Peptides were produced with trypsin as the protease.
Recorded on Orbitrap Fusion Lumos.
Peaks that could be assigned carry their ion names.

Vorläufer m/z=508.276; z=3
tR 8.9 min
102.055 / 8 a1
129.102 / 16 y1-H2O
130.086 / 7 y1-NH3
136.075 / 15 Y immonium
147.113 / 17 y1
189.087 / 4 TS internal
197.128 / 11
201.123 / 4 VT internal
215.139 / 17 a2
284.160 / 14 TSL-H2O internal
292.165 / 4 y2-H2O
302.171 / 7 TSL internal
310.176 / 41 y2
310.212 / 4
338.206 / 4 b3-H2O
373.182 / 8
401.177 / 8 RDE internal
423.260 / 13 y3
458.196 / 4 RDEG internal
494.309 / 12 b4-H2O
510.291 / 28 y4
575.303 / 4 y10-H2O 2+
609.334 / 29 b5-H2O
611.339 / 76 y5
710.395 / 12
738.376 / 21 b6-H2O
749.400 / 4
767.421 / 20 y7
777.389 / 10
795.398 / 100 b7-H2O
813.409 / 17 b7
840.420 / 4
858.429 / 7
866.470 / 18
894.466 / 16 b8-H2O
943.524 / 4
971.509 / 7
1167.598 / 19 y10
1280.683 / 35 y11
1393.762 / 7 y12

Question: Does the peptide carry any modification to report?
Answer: No, nothing to report.

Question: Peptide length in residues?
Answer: 13 residues.

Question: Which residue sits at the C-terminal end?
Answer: K, that is, lysine.

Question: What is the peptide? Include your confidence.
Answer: ELIRDEGVTSLYK (99%)

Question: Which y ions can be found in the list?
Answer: y1, y2, y3, y4, y5, y7, y10, y11 and y12.

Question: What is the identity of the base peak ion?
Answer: The peak at m/z 795.398 is assigned to b7-H2O, which represents the first 7 residues (ELIRDEG), charge 1+ after loss of water.

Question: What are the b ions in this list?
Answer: b7.